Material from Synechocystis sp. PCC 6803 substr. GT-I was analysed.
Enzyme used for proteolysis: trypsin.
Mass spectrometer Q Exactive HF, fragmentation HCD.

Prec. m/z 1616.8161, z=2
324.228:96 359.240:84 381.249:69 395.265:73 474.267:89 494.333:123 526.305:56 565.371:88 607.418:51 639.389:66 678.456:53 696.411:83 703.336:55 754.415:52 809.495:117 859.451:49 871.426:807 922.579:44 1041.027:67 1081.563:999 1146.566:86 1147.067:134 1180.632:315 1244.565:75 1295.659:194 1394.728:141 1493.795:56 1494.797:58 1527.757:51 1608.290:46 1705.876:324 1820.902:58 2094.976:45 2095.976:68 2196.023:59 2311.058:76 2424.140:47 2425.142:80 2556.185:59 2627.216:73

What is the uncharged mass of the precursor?
Taking the proton mass 1.00728 off the m/z and then multiplying by 2 gives 3231.618 Da.

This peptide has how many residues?
Length: 30 residues.

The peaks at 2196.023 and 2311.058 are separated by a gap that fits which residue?
The interval measures 115.035 and matches aspartate (D), residue mass 115.027.

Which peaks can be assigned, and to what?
{"359.24": "y3", "474.27": "y4", "703.34": "y6", "871.43": "y8", "1081.56": "y10", "1180.63": "y11", "1295.66": "y12", "1394.73": "y13", "1493.80": "y14", "1705.88": "y16", "1820.90": "y17", "2094.98": "y19", "2196.02": "y20", "2311.06": "y21", "2424.14": "y22", "381.25": "b4", "494.33": "b5", "607.42": "b6", "678.46": "b7", "809.50": "b8", "922.58": "b9", "1527.76": "b14", "1608.29": "parent-NH3++", "324.23": "internal IPI", "395.27": "internal PIIA", "526.31": "internal PIIAM", "639.39": "internal PIIAML", "1494.80": "y14 13C", "2095.98": "y19 13C", "2425.14": "y22 13C"}

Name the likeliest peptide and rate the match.
#1 LGIPIIAMLDTNC[Carbamidomethyl]DPDVVDVPIPANDDAIR | 0.99

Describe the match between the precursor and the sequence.
The calculated m/z is 1616.8151, so the error is +0.6 ppm.

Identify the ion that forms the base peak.
Peak at m/z 1081.563, assigned y10: the last 10 residues (PIPANDDAIR), charge 1+.

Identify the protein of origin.
Small ribosomal subunit protein uS2 (rpsB, P74071), residues 179 to 208.